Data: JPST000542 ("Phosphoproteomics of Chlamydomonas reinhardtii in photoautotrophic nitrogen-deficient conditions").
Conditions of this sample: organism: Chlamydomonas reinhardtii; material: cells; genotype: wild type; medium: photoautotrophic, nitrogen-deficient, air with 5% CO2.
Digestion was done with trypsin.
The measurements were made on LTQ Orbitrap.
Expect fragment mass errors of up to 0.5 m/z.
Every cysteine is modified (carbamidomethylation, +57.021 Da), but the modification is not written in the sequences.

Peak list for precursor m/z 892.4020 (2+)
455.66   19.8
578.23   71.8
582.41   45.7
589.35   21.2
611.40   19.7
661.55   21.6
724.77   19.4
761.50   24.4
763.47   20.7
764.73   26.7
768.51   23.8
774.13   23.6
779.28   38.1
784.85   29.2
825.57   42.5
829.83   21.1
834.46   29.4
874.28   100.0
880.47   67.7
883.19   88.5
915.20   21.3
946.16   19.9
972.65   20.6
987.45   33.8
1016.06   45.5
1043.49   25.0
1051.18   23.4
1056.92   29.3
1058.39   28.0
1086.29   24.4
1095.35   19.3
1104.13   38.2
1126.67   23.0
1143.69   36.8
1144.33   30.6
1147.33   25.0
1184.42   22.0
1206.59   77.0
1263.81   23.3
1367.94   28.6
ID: ALAAAALGSAGS[+79.9663]GGAGSDGSR 0.85
Modified residues: phosphorylation on S12
Molecular formula: C67H115N24O31P
Explained intensity: 30%
Neutral mass: 1782.789 Da
Residues whose order the peaks leave open: A1-L7, G8-S9, G11-S12, G13-A15, G16-R21
Fragment assignments: y6 = 578.23; y9 = 763.47; y11 = 987.45; y12 = 1058.39; b7 = 582.41; b15 = 1206.59; y14-H2O = 1184.42; a8 = 611.40; parent-H2O²⁺ = 883.19